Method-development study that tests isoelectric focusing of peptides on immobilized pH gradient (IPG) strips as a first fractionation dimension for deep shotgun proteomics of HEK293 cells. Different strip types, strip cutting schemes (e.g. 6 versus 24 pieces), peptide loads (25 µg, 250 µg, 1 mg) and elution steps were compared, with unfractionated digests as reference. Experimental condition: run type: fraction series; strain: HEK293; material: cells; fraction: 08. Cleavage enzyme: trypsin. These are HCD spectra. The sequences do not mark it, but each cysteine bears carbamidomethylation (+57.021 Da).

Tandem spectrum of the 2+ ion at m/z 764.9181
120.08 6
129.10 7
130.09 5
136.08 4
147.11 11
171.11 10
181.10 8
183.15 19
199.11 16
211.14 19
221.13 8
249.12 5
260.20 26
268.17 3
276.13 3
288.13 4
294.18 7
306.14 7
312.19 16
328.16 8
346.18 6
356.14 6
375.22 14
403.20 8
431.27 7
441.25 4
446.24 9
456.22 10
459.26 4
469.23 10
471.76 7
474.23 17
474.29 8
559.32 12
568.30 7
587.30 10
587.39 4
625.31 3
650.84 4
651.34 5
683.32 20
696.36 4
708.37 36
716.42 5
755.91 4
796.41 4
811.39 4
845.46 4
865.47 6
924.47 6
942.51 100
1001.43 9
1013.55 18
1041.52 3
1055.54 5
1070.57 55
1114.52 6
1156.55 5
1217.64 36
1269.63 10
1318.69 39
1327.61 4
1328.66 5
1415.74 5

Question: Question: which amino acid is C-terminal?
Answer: That is lysine (K).

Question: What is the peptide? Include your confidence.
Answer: LPTFGAPEQ[+0.9840]LVDLK
How sure: 0.99
Alternative assignments: n/a

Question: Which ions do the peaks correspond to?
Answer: imm F at 120.08 | y1-H2O at 129.10 | y1-NH3 at 130.09 | y1 at 147.11 | internal-PT-CO at 171.11 | internal-PT-H2O at 181.10 | a2 at 183.15 | internal-PT at 199.11 | b2 at 211.14 | internal-TF-CO at 221.13 | internal-TF at 249.12 | y2 at 260.20 | internal-FGA at 276.13 | internal-TFG-H2O at 288.13 | b3-H2O at 294.18 | internal-TFG at 306.14 | b3 at 312.19 | internal-PTF at 346.18 | internal-PEQ[+0.9840] at 356.14 | y3 at 375.22 | internal-PTFG at 403.20 | a4 at 431.27 | b4-H2O at 441.25 | b4 at 459.26 | internal-PEQ[+0.9840]L at 469.23 | y8 2+ at 471.76 | internal-PTFGA at 474.23 | y4 at 474.29 | internal-PEQ[+0.9840]LV at 568.30 | y12-H2O 2+ at 650.84 | y12-H2O 2+ isotope at 651.34 | internal-PEQ[+0.9840]LVD at 683.32 | y13 2+ at 708.37 | y6 at 716.42 | precursor-H2O 2+ at 755.91 | y7 at 845.46 | y8 at 942.51 | y9 at 1013.55 | b10 at 1055.54 | y10 at 1070.57 | y11 at 1217.64 | b12 at 1269.63 | y12 at 1318.69 | y13 at 1415.74

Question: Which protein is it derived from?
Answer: E3 ubiquitin/ISG15 ligase TRIM25 (TRIM25, Q14258), residues 403 to 416.

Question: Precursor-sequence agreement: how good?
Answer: Theory gives m/z 764.9165; the error is then +2.1 ppm.

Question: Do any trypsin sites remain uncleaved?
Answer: There are none.

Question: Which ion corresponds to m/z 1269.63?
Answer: The peak at m/z 1269.63 comes from b12, that is, the first 12 residues (LPTFGAPEQLVD), charge 1+.